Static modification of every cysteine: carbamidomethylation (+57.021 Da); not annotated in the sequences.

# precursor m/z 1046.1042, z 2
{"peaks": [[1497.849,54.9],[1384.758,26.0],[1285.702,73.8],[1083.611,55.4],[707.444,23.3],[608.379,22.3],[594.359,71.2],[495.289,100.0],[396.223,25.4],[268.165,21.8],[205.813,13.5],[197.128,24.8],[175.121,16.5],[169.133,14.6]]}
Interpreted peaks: 169.13 = a2; 197.13 = b2; 268.17 = int(PVA); 396.22 = int(PVAGA); 495.29 = b6; 594.36 = b7; 707.44 = b8; 1083.61 = y10; 1285.70 = y12; 1384.76 = y13; 1497.85 = y14
Ranking:
1. VPVAGAVIVTTPQDLALLDAK (strong, 90%)
PTMs: none
Calculated monoisotopic mass: 2090.1987 Da
Mass error: -2.3 ppm
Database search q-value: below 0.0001
From protein: Iron-sulfur cluster carrier protein (PA3481, Q9HYC8)
Residues: 231-251
Taxon: Pseudomonas aeruginosa
Neutral mass: 2090.194 Da

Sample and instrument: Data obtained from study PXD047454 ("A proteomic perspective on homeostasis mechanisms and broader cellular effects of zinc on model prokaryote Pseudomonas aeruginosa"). Sample from Pseudomonas aeruginosa PAO1. The sample: material: cells; medium: M9 minimal medium; time: 16 h (mid-log phase). Protein cleavage by trypsin. Recorded on Q Exactive.